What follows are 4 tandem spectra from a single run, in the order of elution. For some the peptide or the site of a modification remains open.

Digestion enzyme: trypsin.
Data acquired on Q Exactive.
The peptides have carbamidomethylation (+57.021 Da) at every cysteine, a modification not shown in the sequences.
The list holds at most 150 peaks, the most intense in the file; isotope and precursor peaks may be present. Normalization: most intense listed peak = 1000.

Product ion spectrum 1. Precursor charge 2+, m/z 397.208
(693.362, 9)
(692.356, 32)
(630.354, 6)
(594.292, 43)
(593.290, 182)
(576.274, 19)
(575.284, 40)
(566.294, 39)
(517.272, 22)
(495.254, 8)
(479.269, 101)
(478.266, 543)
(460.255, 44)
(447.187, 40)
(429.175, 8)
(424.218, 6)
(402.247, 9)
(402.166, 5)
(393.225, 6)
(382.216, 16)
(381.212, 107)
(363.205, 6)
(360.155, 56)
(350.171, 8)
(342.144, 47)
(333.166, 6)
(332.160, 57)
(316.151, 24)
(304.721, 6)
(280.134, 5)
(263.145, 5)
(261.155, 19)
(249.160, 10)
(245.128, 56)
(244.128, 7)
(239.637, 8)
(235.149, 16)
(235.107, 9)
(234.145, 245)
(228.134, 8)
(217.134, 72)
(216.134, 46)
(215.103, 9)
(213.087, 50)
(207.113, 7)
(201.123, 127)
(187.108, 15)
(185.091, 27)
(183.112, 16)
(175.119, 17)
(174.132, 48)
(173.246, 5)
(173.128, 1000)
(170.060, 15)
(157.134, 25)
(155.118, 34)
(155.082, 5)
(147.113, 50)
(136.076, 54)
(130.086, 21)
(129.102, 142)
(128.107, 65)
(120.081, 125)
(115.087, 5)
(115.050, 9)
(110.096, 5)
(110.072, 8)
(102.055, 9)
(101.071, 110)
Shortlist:
1. TVDPFSK | 0.98
Fragment ions: imm(F) (120.081) | y1-H2O (129.102) | y1-NH3 (130.086) | y1 (147.113) | a2 (173.128) | a2 isotope (174.132) | b2-H2O (183.112) | internal DP-CO (185.091) | internal VD-CO (187.108) | b2 (201.123) | internal FS-CO (207.113) | internal DP (213.087) | internal VD (215.103) | y2-H2O (216.134) | internal PF-CO (217.134) | y2 (234.145) | internal FS (235.107) | y2 isotope (235.149) | y4^2 (239.637) | internal PF (245.128) | b3 (316.151) | internal PFS (332.160) | internal PFS isotope (333.166) | internal DPF (360.155) | y3-H2O (363.205) | y3 (381.212) | y3 isotope (382.216) | internal DPFS (447.187) | y4-H2O (460.255) | y4 (478.266) | y4 isotope (479.269) | y5-H2O (575.284) | y5 (593.290) | y5 isotope (594.292) | y6 (692.356) | y6 isotope (693.362)

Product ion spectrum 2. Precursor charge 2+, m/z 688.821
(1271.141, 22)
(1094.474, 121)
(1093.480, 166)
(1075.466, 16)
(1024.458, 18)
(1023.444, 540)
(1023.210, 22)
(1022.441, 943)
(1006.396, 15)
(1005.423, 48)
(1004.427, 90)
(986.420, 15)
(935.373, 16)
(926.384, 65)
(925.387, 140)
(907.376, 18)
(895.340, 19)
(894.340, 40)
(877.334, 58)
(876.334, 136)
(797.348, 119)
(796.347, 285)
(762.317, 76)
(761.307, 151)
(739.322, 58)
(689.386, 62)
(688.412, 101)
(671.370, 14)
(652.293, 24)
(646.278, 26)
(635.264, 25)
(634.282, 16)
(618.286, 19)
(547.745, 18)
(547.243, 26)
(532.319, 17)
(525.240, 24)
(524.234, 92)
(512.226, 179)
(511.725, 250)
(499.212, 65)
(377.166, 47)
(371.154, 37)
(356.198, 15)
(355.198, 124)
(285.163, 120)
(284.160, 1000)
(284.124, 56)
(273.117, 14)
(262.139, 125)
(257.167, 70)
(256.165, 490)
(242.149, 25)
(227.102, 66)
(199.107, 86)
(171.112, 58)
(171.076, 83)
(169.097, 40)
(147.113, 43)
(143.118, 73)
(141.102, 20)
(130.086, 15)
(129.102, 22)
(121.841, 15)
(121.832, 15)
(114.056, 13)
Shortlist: no reliable match

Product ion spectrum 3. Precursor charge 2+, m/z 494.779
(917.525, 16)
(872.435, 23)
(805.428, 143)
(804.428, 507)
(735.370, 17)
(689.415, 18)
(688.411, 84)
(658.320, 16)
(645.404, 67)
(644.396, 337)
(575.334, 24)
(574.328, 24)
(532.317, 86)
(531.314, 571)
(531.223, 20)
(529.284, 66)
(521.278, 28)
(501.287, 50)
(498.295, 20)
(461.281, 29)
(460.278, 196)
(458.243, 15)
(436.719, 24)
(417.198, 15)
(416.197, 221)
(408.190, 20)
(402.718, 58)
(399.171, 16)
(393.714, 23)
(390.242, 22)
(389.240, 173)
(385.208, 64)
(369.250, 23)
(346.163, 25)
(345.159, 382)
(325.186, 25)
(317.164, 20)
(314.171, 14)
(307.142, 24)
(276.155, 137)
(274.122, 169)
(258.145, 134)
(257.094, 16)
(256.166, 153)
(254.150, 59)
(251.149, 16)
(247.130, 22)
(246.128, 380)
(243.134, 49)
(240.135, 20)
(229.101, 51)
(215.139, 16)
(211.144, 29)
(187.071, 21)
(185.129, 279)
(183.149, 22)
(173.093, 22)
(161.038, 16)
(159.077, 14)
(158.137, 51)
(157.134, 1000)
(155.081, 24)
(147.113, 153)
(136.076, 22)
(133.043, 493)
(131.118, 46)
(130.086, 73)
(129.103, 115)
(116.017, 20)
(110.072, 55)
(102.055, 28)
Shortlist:
1. ALCIAALEK | 0.99
Fragment ions: imm(E) (102.055) | y1-H2O (129.103) | y1-NH3 (130.086) | imm(C(cam)) (133.043) | y1 (147.113) | a2 (157.134) | a2 isotope (158.137) | b2 (185.129) | internal LE-CO (215.139) | internal LE (243.134) | internal LC-CO (246.128) | internal LC-CO isotope (247.130) | internal IAA (256.166) | y2-H2O (258.145) | internal LC (274.122) | y2 (276.155) | internal ALE (314.171) | a3 (317.164) | b3 (345.159) | b3 isotope (346.163) | internal IAAL (369.250) | internal AALE (385.208) | y3 (389.240) | y3 isotope (390.242) | y7-H2O^2 (393.714) | y7^2 (402.718) | internal CIAA (416.197) | internal CIAA isotope (417.198) | b4 (458.243) | y4 (460.278) | y4 isotope (461.281) | a5 (501.287) | b5 (529.284) | y5 (531.314) | y5 isotope (532.317) | y6 (644.396) | y6 isotope (645.404) | y7 (804.428) | y7 isotope (805.428)

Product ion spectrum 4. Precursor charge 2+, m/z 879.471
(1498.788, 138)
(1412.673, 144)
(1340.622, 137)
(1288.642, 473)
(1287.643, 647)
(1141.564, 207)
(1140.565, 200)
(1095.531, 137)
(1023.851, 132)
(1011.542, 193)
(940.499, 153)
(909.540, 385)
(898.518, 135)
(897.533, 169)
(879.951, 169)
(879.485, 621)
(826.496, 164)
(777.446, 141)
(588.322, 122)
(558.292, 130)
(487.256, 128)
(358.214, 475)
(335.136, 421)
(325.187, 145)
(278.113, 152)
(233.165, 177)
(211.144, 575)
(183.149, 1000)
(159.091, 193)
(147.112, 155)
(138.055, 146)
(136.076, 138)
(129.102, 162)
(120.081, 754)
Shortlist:
1. FLPIFEAYSTESLIK | 0.98
Fragment ions: imm(F) (120.081) | y1-H2O (129.102) | imm(Y) (136.076) | y1 (147.112) | a2 (233.165) | b3 (358.214) | internal PIFE (487.256) | internal PIFEA (558.292) | y7 (777.446) | y8 (940.499) | y9 (1011.542) | y10 (1140.565) | y10 isotope (1141.564) | y11 (1287.643) | y11 isotope (1288.642)